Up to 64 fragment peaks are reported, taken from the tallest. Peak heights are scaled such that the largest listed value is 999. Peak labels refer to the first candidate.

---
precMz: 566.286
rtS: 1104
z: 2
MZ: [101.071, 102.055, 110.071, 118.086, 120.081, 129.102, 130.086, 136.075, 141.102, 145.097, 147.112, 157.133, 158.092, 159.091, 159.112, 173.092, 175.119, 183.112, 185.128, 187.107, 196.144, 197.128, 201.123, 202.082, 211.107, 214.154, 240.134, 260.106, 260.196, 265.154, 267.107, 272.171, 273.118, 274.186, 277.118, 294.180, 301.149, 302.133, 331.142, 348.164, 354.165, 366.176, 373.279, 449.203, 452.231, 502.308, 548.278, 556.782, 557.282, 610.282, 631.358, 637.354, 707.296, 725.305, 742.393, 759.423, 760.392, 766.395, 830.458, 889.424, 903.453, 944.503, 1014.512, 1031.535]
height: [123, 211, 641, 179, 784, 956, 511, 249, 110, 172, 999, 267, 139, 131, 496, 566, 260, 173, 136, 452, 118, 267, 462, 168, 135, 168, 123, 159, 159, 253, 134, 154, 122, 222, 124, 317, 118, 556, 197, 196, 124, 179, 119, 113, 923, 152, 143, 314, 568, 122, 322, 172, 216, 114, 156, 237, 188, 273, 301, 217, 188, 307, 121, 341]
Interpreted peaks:
102.055,a1
110.071,immonium H
120.081,immonium F
129.102,y1-H2O
130.086,y1-NH3
147.112,y1
201.123,a2
211.107,b2-H2O
294.180,y2
348.164,b3-H2O
366.176,b3
452.231,y7^2
557.282,prec-H2O^2
637.354,y5
707.296,b6-H2O
725.305,b6
766.395,y6
903.453,y7
Assignment: EVHETELFK
Probability: 99%
Calculated monoisotopic mass: 1130.5608 Da
Matched intensity: 45%
Bond coverage: 6 of 8
Measured neutral mass: 1130.557 Da
Stretches of unproven order: E1-V2, T5-E6

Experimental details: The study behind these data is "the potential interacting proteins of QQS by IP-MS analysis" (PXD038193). The sample originates from Arabidopsis thaliana. The protease here was trypsin. Mass spectrometer: LTQ. Fragmentation method: HCD.